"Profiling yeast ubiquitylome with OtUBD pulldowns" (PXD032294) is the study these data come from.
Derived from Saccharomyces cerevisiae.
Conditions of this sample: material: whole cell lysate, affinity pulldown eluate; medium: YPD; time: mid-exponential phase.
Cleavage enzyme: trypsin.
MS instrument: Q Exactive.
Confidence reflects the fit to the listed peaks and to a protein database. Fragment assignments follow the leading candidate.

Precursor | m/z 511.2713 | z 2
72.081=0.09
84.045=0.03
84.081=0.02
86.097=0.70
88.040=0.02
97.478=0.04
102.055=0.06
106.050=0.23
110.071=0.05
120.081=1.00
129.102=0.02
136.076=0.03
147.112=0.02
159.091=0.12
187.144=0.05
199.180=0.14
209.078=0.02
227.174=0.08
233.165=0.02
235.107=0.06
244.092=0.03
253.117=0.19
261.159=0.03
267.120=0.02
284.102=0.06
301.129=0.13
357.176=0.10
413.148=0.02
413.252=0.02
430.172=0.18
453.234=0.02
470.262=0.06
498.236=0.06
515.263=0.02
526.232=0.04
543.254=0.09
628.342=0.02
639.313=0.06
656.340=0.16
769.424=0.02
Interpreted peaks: {"y1 +S": 106.050, "y2 +F": 253.117, "b2 +LI": 227.174, "b3 +W": 413.252, "b5 +NE": 656.340, "b6 +I": 769.424, "y1-H2O": 88.040, "y2-H2O": 235.107, "b5-NH3": 639.313, "a2": 199.180, "a5": 628.342, "internal IF-CO": 233.165, "internal NE": 244.092, "internal IF": 261.159, "internal WN": 301.129, "internal NEI": 357.176, "internal WNE": 430.172, "internal IWNE": 543.254, "Imm-E-H2O": 84.045, "Imm-L/I": 86.097, "Imm-E": 102.055, "Imm-F": 120.081, "Imm-W": 159.091}
Match: LIWNEIFS (confidence 99%)
Modified residues: none
Elemental formula: C50H72N10O13
Monoisotopic mass: 1020.5280 Da
Precursor mass error: +0.0 ppm
Share of listed intensity explained: 84%
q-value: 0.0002
Protein: Mitogen-activated protein kinase FUS3 (FUS3, P16892)
Position in protein: 346-353
Residues whose order the peaks leave open: N4-E5